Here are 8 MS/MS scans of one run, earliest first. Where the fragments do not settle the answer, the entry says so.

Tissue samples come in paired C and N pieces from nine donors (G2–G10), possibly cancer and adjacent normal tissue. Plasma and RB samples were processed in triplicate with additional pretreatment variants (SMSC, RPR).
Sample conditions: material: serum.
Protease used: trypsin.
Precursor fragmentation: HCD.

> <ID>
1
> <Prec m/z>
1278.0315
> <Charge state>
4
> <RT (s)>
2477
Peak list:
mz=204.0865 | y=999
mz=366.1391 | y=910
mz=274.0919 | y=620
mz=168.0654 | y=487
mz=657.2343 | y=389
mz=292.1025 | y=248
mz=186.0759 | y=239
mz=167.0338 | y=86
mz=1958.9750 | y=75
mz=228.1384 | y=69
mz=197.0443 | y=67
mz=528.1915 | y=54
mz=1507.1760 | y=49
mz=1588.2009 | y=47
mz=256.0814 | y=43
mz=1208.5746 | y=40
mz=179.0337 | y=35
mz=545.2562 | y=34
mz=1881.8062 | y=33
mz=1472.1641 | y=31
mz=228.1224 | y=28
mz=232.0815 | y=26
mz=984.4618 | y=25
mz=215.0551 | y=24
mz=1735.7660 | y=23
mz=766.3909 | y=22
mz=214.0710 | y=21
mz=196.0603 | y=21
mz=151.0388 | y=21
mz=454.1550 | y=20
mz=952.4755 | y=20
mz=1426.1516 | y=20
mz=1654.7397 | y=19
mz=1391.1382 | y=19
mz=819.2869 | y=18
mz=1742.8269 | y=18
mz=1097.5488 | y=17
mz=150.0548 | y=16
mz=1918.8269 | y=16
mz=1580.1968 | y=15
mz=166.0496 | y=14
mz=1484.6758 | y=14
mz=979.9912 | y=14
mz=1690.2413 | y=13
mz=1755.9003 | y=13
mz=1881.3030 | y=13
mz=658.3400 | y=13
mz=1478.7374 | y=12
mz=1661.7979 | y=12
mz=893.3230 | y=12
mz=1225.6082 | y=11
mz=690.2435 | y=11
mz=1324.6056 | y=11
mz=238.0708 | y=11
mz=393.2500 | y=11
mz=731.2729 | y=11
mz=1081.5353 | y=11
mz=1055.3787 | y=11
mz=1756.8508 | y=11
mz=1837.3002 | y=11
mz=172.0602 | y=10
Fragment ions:
393.2500: y3
766.3909: y7
984.4618: y9
1097.5488: y10
1225.6082: y11
1208.5746: y11-NH3
168.0654: oxonium HexNAc-2H2O
186.0759: oxonium HexNAc-H2O
204.0865: oxonium HexNAc
274.0919: oxonium NeuAc-H2O
292.1025: oxonium NeuAc
366.1391: oxonium HexHexNAc
528.1915: oxonium Hex2HexNAc
657.2343: oxonium HexHexNAcNeuAc
1391.1382: Y3²⁺
1472.1641: Y4²⁺
Call: TLN[+2894.0103]QSSDELQLSMGNAMFVK selected as M+2
Reliability: probable
Matched intensity: 79%; Precursor neutral mass: 5108.097 Da (M+2 peak)

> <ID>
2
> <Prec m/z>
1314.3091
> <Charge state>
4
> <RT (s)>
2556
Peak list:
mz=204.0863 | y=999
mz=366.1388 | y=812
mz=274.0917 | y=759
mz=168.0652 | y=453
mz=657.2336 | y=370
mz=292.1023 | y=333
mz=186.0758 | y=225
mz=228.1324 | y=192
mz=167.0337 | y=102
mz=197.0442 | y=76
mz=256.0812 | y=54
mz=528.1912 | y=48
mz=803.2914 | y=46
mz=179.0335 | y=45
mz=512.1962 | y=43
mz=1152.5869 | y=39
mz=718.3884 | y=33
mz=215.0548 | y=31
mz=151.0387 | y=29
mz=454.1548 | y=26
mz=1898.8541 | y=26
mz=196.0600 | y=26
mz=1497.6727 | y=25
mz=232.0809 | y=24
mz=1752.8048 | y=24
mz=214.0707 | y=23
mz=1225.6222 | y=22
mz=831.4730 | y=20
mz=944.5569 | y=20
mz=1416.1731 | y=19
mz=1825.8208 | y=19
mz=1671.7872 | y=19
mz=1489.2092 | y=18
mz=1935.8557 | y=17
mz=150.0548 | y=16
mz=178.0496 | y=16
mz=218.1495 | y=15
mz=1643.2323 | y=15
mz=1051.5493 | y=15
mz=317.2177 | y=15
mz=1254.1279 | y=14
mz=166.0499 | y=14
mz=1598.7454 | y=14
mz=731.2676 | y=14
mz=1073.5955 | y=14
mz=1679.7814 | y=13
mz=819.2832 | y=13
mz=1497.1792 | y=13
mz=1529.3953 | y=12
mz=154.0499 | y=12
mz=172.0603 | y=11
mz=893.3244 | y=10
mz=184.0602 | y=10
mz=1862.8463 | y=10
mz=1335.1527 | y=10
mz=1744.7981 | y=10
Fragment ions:
218.1495: y2
317.2177: y3
718.3884: y6
831.4730: y7
944.5569: y8
1073.5955: y9
168.0652: oxonium HexNAc-2H2O
186.0758: oxonium HexNAc-H2O
204.0863: oxonium HexNAc
274.0917: oxonium NeuAc-H2O
292.1023: oxonium NeuAc
366.1388: oxonium HexHexNAc
512.1962: oxonium HexHexNAcFuc
528.1912: oxonium Hex2HexNAc
657.2336: oxonium HexHexNAcNeuAc
1152.5869: Y1²⁺
1225.6222: Y1+Fuc²⁺
1254.1279: Y2²⁺
1335.1527: Y3²⁺
1416.1731: Y4²⁺
228.1324: int. NL
Call: VLSNNSDANLELINTWVAK plus an N-glycan near 3153 Da; its composition is open
Reliability: probable
Precursor neutral mass: 5253.207 Da

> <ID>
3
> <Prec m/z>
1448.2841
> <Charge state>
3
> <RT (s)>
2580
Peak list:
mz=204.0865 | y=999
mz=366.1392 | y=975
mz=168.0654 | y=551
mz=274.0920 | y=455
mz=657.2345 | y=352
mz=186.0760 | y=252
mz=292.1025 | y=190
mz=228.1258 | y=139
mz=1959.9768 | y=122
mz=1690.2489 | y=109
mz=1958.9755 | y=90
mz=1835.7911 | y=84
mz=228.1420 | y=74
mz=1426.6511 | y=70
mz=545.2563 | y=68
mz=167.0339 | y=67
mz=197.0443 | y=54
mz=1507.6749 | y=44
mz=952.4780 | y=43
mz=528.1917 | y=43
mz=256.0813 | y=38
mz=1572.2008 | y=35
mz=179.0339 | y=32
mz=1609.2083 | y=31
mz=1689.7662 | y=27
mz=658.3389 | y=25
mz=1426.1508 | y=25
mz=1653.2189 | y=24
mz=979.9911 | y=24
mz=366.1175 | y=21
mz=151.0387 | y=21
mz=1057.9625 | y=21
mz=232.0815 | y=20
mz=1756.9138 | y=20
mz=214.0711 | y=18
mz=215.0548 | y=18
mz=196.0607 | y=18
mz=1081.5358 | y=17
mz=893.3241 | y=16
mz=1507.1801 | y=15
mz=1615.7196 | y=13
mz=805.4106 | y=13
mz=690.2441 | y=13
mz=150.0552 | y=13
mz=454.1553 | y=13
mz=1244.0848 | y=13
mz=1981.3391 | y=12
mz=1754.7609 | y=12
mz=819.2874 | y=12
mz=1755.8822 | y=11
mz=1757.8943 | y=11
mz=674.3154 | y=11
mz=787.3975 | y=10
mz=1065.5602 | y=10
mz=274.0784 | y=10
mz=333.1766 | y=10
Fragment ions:
333.1766: y3
545.2563: y5
658.3389: y6
805.4106: y7
952.4780: y8
1065.5602: y9
674.3154: b7-NH3
787.3975: b8-NH3
1081.5358: b10-NH3
168.0654: oxonium HexNAc-2H2O
186.0760: oxonium HexNAc-H2O
204.0865: oxonium HexNAc
274.0920: oxonium NeuAc-H2O
292.1025: oxonium NeuAc
366.1392: oxonium HexHexNAc
528.1917: oxonium Hex2HexNAc
657.2345: oxonium HexHexNAcNeuAc
979.9911: Y1²⁺
1755.8822: Y0
1958.9755: Y1
1959.9768: Y1+i
Call: YLGNATAIFFLPDEGK, glycosylated (about 2587 Da of glycan, composition uncertain)
Reliability: probable
Precursor neutral mass: 4341.830 Da

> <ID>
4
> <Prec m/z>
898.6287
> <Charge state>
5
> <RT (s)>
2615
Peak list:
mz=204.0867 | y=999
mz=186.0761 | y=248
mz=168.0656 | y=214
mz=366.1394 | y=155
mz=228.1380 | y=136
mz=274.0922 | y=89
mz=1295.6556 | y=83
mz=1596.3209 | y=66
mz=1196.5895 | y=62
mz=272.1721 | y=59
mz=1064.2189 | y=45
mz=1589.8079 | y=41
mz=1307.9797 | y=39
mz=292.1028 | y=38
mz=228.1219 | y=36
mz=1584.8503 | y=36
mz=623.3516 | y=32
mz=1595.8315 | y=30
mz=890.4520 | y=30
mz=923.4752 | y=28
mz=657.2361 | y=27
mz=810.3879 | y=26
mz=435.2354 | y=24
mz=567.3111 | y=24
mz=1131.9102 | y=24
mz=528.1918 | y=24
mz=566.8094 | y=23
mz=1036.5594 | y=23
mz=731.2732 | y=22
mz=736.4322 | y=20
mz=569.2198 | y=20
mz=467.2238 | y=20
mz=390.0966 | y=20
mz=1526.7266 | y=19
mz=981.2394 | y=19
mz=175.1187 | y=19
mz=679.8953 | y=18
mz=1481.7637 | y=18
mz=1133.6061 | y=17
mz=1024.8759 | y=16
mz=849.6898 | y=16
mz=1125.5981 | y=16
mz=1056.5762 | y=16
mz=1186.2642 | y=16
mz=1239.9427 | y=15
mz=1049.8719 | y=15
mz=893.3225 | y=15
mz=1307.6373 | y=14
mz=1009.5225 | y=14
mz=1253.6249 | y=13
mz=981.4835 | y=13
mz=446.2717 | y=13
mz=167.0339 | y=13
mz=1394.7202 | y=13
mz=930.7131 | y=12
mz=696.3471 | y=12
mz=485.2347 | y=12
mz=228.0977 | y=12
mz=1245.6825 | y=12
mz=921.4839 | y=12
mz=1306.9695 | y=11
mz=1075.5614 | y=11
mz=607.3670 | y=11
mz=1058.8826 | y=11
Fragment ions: none made
Call: no confident match
Precursor neutral mass: 4488.107 Da

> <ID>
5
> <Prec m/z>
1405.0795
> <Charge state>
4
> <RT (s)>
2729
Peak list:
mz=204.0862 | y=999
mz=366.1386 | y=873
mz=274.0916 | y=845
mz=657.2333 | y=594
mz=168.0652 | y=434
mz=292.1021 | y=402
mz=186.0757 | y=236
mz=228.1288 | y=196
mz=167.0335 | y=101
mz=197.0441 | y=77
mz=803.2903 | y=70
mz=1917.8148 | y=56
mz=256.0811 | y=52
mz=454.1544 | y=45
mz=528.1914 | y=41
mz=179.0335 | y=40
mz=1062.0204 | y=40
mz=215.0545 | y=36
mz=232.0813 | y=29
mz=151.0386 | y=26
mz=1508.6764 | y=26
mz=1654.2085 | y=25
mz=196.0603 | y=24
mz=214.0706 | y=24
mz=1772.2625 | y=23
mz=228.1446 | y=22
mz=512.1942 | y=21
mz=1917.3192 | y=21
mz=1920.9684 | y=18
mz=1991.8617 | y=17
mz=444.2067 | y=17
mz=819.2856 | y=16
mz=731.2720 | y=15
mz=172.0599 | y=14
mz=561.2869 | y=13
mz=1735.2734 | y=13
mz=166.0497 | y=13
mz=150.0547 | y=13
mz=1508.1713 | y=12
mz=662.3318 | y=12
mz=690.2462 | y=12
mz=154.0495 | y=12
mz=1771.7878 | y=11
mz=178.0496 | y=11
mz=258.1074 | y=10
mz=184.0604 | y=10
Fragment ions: none made
Call: unknown
Precursor neutral mass: 5616.289 Da

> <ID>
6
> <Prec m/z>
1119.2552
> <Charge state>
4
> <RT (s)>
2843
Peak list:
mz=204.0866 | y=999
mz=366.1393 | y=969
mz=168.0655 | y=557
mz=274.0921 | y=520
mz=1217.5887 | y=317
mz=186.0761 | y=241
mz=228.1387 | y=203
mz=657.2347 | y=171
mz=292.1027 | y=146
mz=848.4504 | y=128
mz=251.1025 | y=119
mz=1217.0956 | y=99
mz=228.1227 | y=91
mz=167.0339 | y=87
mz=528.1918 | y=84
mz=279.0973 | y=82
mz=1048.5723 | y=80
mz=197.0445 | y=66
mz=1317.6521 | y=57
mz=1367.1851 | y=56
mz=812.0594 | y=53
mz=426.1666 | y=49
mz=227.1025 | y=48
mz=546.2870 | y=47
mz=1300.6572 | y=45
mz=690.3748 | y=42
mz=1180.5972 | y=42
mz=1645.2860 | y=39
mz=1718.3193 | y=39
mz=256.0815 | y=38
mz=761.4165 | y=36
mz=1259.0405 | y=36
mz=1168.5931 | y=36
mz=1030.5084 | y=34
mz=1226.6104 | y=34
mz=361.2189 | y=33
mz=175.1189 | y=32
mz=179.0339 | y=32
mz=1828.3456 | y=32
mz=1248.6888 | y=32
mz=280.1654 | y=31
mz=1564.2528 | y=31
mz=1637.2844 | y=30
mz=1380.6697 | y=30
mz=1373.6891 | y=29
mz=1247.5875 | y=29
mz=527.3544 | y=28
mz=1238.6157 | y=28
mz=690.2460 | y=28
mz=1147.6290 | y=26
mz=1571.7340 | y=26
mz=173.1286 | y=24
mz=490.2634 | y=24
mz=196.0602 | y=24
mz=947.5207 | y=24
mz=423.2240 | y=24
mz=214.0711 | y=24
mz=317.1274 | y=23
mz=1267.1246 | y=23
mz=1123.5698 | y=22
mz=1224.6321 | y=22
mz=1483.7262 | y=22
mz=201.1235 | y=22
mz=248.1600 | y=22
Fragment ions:
175.1189: y1
361.2189: y3
490.2634: y4
690.3748: y6
761.4165: y7
848.4504: y8
947.5207: y9
1048.5723: y10
1147.6290: y11
1248.6888: y12
317.1274: b3
168.0655: oxonium HexNAc-2H2O
186.0761: oxonium HexNAc-H2O
204.0866: oxonium HexNAc
366.1393: oxonium HexHexNAc
528.1918: oxonium Hex2HexNAc
1300.6572: Y1²⁺
1373.6891: Y1+Fuc²⁺
1564.2528: Y4²⁺
1645.2860: Y5²⁺
173.1286: int. LS-CO
201.1235: int. LS
251.1025: int. SY
Call: GC[+57.0215]VLLSYLNETVTVSASLESVR plus an N-glycan near 2077 Da; its composition is open
Reliability: probable
Precursor neutral mass: 4472.992 Da

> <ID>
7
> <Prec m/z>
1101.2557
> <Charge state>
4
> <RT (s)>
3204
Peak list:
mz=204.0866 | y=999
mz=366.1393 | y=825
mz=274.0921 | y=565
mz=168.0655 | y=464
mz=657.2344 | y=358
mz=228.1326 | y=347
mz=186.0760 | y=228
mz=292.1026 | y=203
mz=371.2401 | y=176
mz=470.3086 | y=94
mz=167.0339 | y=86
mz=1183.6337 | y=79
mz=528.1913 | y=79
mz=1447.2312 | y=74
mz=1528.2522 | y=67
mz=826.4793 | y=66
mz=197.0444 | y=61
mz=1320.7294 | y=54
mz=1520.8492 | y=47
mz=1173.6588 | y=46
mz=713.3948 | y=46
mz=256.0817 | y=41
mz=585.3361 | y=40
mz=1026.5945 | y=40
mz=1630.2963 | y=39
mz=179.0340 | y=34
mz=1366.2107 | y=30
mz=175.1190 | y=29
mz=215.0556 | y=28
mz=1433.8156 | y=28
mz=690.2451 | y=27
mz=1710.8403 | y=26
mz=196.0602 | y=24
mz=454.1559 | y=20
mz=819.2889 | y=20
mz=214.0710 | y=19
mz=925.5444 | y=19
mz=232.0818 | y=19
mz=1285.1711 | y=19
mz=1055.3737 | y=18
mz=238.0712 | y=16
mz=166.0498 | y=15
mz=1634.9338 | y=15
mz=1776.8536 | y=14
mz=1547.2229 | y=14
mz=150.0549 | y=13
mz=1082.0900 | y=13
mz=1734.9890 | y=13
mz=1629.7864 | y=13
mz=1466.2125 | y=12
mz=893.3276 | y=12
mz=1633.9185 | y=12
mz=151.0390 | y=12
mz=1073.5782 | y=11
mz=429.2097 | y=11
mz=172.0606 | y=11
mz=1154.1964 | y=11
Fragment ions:
175.1190: y1
371.2401: y3
470.3086: y4
585.3361: y5
713.3948: y6
826.4793: y7
925.5444: y8
1026.5945: y9
1173.6588: y10
1320.7294: y11
1433.8156: y12
1520.8492: y13
1633.9185: y14
1734.9890: y15
429.2097: b4
168.0655: oxonium HexNAc-2H2O
186.0760: oxonium HexNAc-H2O
204.0866: oxonium HexNAc
366.1393: oxonium HexHexNAc
528.1913: oxonium Hex2HexNAc
1082.0900: Y0²⁺
1183.6337: Y1²⁺
1285.1711: Y2²⁺
1366.2107: Y3²⁺
1447.2312: Y4²⁺
1528.2522: Y5²⁺
1634.9338: y14+i
Call: VSNQTLSLFFTVLQDVPVR, glycosylated (about 2239 Da of glycan, composition uncertain)
Reliability: probable
Precursor neutral mass: 4400.994 Da

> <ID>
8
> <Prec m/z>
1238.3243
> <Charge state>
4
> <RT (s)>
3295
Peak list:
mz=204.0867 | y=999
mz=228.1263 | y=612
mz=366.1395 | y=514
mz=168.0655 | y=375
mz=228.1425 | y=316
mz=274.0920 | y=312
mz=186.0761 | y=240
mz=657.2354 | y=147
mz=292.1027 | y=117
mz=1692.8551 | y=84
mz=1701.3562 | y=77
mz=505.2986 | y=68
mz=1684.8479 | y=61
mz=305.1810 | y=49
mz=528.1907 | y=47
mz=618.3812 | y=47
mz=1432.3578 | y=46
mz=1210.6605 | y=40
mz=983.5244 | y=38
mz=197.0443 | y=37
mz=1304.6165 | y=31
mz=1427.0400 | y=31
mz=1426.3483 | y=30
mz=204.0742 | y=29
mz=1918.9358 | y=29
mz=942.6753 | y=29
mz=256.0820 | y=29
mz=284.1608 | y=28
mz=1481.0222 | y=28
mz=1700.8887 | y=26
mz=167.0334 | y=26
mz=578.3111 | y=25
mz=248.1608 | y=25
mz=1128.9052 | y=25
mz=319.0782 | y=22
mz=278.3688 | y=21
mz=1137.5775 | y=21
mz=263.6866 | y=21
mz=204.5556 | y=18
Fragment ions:
248.1608: y2
305.1810: y3
505.2986: y5
618.3812: y6
1210.6605: y12
578.3111: b5
168.0655: oxonium HexNAc-2H2O
186.0761: oxonium HexNAc-H2O
204.0867: oxonium HexNAc
366.1395: oxonium HexHexNAc
528.1907: oxonium Hex2HexNAc
1128.9052: Y1³⁺
1304.6165: Y4³⁺
1692.8551: Y1²⁺
284.1608: int. SPV
Call: QLAHQSNSTNIFFSPVSIATAFAMLSLGTK, glycosylated (about 1769 Da of glycan, composition uncertain)
Reliability: probable
Precursor neutral mass: 4949.268 Da